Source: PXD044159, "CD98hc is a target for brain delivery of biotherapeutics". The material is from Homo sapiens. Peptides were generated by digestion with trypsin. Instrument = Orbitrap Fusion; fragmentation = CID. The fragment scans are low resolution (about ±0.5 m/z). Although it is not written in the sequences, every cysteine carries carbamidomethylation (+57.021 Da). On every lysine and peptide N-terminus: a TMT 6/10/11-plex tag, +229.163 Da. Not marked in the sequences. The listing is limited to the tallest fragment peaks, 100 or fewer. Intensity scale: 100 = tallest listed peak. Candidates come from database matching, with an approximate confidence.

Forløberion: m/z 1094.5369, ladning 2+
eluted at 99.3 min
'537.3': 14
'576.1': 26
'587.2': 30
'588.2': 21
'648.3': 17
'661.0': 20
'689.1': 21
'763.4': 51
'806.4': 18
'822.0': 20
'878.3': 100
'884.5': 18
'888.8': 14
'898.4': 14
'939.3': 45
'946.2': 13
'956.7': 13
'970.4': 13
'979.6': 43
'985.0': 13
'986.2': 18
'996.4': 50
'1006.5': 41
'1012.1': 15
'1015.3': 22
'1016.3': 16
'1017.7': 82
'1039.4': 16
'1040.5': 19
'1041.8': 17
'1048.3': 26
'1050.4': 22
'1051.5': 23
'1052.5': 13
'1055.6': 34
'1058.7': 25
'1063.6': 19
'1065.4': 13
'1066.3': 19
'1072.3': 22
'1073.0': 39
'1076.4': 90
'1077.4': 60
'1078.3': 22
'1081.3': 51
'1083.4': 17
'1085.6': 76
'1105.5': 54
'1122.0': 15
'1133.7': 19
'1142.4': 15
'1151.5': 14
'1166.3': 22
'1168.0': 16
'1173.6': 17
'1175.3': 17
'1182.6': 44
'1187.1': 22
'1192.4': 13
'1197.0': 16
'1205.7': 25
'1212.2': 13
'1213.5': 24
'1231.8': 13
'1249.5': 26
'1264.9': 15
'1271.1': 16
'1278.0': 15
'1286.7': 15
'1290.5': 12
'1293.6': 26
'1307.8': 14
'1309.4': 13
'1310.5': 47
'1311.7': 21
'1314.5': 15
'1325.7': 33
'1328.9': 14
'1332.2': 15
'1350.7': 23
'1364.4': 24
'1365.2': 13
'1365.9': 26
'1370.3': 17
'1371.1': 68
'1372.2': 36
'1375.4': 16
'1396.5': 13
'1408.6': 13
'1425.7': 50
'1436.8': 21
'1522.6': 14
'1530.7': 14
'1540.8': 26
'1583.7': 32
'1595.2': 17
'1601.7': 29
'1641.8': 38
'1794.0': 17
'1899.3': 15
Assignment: FGLTDDQVSGPPSAPAEDR (very strong, 99%)
Mods: only the fixed ones | Theoretical neutral mass: 2187.0647 Da | Backbone bonds with an ion: 10 of 18 | From protein: Protein TFG (TFG, Q92734) | Neutral mass: 2187.059 Da | Residues whose order the peaks leave open: F1-L3, P11-S13, P15-R19
Matched peaks: y5 = 587.2, b4 = 648.3, b5 = 763.4, b6 = 878.3, y9 = 939.3, y10 = 996.4, b7 = 1006.5, y11 = 1083.4, precursor-H2O^2+ = 1085.6, b8 = 1105.5, y12 = 1182.6, b9 = 1192.4, b10 = 1249.5, y13-NH3 = 1293.6, y13 = 1310.5, y13 isotope = 1311.7, y14-NH3 = 1408.6, y14 = 1425.7, y15-H2O = 1522.6, b13 = 1530.7, b14-H2O = 1583.7, b14 = 1601.7, y16 = 1641.8